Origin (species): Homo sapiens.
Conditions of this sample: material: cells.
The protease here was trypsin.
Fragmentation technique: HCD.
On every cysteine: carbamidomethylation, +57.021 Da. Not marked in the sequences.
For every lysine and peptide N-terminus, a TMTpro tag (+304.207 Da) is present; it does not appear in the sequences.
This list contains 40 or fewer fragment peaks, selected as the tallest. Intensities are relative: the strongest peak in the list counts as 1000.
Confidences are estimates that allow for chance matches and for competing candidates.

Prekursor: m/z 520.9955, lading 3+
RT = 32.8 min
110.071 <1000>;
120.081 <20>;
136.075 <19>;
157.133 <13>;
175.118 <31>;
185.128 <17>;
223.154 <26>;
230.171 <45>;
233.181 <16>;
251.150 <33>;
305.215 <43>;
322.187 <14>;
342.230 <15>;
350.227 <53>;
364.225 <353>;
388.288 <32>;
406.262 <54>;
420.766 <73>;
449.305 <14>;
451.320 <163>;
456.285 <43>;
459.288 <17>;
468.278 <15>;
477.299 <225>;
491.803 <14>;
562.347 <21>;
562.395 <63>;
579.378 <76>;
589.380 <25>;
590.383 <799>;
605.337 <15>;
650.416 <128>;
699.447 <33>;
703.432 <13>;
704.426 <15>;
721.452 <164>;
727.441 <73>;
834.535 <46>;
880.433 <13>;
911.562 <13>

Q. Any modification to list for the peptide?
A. No modification to report.

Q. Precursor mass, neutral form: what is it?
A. 1559.965 Da; that is (m/z − 1.00728) times 3.

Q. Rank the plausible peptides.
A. TALHLAAQK
Confidence: 0.99

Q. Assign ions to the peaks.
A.
ion	m/z
immonium H	110.071
internal AL-CO	157.133
internal AL	185.128
internal LH-CO	223.154
internal LH	251.150
cleaved tag	305.215
internal ALH	322.187
b(4)(2+)	364.225
b(1)	406.262
b(5)(2+)	420.766
a(2)	449.305
y(1)	451.320
b(6)(2+)	456.285
b(2)-H2O	459.288
b(2)	477.299
b(7)(2+)	491.803
y(2)-NH3	562.347
y(2)	579.378
b(3)	590.383
y(3)	650.416
a(4)	699.447
y(4)-NH3	704.426
y(4)	721.452
b(4)	727.441
y(5)	834.535
b(6)	911.562

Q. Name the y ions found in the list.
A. y1, y2, y3, y4 and y5.

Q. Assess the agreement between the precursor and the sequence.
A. Since the calculated m/z is 520.9954, the error works out to +0.1 ppm.